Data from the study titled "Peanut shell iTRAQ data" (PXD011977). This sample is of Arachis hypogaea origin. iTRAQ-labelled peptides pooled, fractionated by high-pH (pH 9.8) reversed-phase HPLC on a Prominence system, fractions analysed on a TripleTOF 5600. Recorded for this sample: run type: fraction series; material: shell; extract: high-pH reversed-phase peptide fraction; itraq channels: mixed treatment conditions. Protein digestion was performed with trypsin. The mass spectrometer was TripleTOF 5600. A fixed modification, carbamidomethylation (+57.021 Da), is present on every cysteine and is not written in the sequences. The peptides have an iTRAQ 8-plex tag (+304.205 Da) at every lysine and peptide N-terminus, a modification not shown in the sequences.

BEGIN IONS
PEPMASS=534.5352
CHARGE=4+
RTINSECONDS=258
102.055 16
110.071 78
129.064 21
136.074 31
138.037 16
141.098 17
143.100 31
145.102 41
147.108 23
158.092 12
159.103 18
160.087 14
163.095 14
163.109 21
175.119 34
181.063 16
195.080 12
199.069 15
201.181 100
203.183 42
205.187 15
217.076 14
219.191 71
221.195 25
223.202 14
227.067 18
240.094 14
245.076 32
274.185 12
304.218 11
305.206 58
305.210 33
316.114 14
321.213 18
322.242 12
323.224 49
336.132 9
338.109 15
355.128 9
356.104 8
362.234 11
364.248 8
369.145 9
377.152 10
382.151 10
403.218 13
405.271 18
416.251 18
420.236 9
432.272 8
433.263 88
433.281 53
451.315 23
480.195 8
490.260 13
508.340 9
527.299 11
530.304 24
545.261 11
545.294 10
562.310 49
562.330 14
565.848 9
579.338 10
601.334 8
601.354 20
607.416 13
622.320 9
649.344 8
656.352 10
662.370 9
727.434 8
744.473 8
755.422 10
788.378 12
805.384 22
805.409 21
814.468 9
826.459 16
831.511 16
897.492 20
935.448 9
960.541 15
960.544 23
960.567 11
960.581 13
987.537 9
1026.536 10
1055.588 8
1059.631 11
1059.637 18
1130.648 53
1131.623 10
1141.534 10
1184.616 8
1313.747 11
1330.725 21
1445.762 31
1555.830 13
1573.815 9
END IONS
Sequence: QEQDEAAVESHKR
Confidence: confident
Other candidates: n/a
Elemental formula: C75[13C]14H147N27[15N]2O31 | Calculated monoisotopic mass: 2134.1228 Da | Precursor error: -5.2 ppm | Bond coverage: 12 of 12
Ion assignments:
ion	m/z
imm(E)	102.055
imm(H)	110.071
y1-17	158.092
y1	175.119
y2^2+	304.218
intact tag	305.210
int. DEA	316.114
a1	405.271
y4^2+	416.251
b1	433.263
y6^2+	530.304
b2-17	545.294
b2	562.310
y8^2+	601.354
y2	607.416
a3	662.370
y3-17	727.434
y3	744.473
b4-17	788.378
b4	805.409
y4-17	814.468
y4	831.511
y5	960.544
y6	1059.631
y7	1130.648
y9	1330.725
y10	1445.762
y11-18	1555.830
y11	1573.815